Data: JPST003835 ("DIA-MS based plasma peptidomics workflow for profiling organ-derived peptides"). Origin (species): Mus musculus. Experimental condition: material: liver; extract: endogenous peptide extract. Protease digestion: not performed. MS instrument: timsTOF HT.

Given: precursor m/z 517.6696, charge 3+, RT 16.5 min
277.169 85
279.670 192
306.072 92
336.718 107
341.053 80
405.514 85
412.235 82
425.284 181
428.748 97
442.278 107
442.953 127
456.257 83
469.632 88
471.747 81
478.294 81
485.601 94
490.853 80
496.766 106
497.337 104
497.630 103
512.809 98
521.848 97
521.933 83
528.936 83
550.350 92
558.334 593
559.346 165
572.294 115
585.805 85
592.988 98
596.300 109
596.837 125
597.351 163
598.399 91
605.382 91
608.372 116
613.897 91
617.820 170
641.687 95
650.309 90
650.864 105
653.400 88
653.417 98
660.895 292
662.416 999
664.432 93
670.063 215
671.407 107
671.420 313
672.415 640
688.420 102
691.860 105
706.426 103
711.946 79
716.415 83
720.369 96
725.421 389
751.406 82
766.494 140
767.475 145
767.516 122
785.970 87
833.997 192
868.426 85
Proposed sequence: KVPKWLKLPASKR
How sure: 90%
Competing matches: none
PTMs: none | Molecular formula: C74H127N21O15 | Matched intensity: 29% | Cleavages seen: 5 of 12 | Protein match: Tether containing UBX domain for GLUT4 (Aspscr1, Q8VBT9) | Location: 538-550 | Protein's organism: Mus musculus | Precursor neutral mass: 1549.987 Da | Residues whose order the peaks leave open: K4-K7, P9-R13
Fragment ions:
279.67	y5^2
412.24	internal-PKW
497.34	b8^2
558.33	y5
605.38	y10-NH3^2
613.90	y10^2
653.42	y6-H2O
662.42	y11^2
671.42	y6
711.95	y12^2
766.49	internal-PKWLKL